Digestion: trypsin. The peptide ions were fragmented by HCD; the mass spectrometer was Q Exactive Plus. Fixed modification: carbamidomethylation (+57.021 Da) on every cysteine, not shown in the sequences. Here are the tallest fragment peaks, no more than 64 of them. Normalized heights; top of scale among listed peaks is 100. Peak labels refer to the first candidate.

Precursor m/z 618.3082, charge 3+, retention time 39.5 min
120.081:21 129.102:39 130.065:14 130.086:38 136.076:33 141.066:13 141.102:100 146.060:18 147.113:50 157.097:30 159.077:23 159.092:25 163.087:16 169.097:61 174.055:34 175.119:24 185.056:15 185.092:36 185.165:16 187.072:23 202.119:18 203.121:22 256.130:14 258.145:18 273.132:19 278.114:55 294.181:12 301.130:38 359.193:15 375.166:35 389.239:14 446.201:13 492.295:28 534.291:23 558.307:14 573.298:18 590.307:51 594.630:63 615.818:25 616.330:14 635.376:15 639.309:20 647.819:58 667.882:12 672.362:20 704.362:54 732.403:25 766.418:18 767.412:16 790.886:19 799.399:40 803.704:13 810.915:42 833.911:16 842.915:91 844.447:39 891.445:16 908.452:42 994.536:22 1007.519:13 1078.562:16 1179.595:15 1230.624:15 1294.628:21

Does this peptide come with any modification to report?
Yes. Modification list: oxidation to kynurenine on W4 and oxidation on M12.

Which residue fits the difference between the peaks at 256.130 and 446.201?
The observed gap, 190.071, agrees with the residue mass of tryptophan (W) with oxidation to kynurenine, 190.074.

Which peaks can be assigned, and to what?
y1 at 147.113, y3 at 389.239, y7 at 908.452, y9 at 1078.562, y10 at 1179.595, y10++ at 590.307, y11 at 1294.628, y11++ at 647.819, y12++ at 704.362, y13++ at 799.399, y14++ at 842.915, y15++ at 891.445, y15+++ at 594.630, b2 at 169.097, b3 at 256.130, b4 at 446.201, y1-H2O at 129.102, y1-NH3 at 130.086, y2-H2O at 258.145, y10-CH4SO++ at 558.307, y11-CH4SO++ at 615.818, y11-NH3++ at 639.309, y12-CH4SO++ at 672.362, y13-NH3++ at 790.886, y14-CH4SO++ at 810.915, y14-H2O++ at 833.911, a2 at 141.102, int(TG-H2O) at 141.066, int(PS-CO) at 157.097, int(TG) at 159.077, int(PS) at 185.092, int(SW[+3.9949]) at 278.114, int(TGLS) at 359.193, int(PSW[+3.9949]) at 375.166, immonium W at 159.092

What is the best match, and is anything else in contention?
APSW[+3.9949]IDTGLSEM[+15.9949]RLEK
Estimated confidence: 90%